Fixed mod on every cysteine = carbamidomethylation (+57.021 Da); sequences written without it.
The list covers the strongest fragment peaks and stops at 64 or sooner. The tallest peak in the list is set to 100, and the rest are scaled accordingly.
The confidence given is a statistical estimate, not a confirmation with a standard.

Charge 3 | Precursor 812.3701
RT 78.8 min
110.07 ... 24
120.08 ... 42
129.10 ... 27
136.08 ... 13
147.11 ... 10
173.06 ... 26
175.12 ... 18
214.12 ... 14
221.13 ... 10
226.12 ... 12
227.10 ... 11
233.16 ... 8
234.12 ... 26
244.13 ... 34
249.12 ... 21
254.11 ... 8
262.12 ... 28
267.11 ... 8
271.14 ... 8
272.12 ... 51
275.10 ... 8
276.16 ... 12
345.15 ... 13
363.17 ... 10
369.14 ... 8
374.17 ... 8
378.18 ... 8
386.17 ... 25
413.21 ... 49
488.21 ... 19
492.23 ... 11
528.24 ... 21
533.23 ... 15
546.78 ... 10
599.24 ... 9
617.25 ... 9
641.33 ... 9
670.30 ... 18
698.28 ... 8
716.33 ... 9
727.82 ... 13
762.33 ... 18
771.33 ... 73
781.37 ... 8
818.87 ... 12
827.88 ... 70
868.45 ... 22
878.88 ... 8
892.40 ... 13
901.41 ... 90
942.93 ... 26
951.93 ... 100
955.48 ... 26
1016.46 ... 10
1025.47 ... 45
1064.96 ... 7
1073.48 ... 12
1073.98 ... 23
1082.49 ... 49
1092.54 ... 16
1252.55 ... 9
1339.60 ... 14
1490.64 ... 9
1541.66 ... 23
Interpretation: DGVNFTFISDSCHSGGLIDHEK [very high]
Modified residues: only the fixed ones
Chemical formula: C104H155N29O37S
Mass error: +1.0 ppm
Bonds covered: 17 of 21
Observed mass: 2434.088 Da
Stretches of unproven order: D1-G2, S11-C12, G15-L17
Fragment matches: 110.07 [H immonium], 120.08 [F immonium], 129.10 [y1-18], 147.11 [y1], 173.06 [b2], 214.12 [internal VN], 221.13 [internal FT-28], 234.12 [internal NF-28], 244.13 [a3], 249.12 [internal FT], 254.11 [b3-18], 262.12 [internal NF], 267.11 [internal HE], 271.14 [internal GVN], 272.12 [b3], 276.16 [y2], 345.15 [internal NFT-18], 363.17 [internal NFT], 369.14 [b4-17], 386.17 [b4], 413.21 [y3], 528.24 [y4], 533.23 [b5], 546.78 [y10(2+)], 617.25 [b6-17], 641.33 [y5], 670.30 [y12(2+)], 727.82 [y13(2+)], 762.33 [y14-18(2+)], 771.33 [y14(2+)], 818.87 [y15-18(2+)], 827.88 [y15(2+)], 868.45 [y8], 892.40 [y16-18(2+)], 901.41 [y16(2+)], 942.93 [y17-18(2+)], 951.93 [y17(2+)], 955.48 [y9], 1016.46 [y18-18(2+)], 1025.47 [y18(2+)], 1073.48 [y19-18(2+)], 1073.98 [y19-17(2+)], 1082.49 [y19(2+)], 1092.54 [y10], 1339.60 [y12], 1541.66 [y14]

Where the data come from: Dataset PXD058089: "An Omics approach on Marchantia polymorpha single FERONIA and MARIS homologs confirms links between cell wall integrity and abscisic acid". Taxonomy: Marchantia polymorpha. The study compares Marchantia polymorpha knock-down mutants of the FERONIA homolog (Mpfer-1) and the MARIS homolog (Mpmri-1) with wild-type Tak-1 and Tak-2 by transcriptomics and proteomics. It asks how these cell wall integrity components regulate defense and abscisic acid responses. Sample conditions: run type: fraction series; material: thallus with rhizoids; pooled conditions: Tak-1, Tak-2, Mpfer-1, Mpmri-1; extract: strong cation exchange fractionation; fraction: SCX fraction 8. The proteins were cleaved with trypsin. The instrument in this experiment was Q Exactive Plus; ions were fragmented by HCD.